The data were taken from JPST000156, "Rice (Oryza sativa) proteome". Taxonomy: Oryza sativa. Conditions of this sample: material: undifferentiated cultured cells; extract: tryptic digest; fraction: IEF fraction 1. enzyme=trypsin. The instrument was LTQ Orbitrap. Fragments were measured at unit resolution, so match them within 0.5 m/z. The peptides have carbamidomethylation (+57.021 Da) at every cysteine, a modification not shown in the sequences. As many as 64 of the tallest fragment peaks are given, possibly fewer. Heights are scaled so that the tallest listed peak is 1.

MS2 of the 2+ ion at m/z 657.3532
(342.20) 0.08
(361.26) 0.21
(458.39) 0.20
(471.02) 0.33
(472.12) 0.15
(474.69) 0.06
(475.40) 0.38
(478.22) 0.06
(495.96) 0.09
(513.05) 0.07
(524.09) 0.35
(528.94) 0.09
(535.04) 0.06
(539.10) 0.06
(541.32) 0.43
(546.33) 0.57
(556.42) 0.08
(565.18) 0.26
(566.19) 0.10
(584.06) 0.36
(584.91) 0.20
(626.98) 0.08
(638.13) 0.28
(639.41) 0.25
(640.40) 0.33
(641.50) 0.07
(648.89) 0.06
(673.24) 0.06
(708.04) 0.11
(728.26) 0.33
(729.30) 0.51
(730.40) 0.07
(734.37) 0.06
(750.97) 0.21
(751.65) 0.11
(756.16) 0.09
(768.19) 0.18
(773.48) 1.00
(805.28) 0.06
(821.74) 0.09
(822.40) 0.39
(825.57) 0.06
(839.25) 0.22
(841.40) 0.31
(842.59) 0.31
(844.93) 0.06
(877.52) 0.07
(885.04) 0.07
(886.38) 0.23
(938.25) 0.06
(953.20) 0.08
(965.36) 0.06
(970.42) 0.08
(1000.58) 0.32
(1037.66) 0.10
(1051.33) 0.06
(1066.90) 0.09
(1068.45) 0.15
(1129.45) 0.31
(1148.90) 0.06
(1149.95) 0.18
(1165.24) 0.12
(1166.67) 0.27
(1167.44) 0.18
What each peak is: y3 at 361.26, y4 at 475.40, b5 at 541.32, y5 at 546.33, y7 at 773.48, y9 at 1000.58, b10 at 1068.45, y10 at 1129.45
Top candidate: ALENLNLANDVK, 99%
Mods: none | Precursor error: -5.2 ppm | Intensity explained: 28% | Cleavages seen: 7 of 11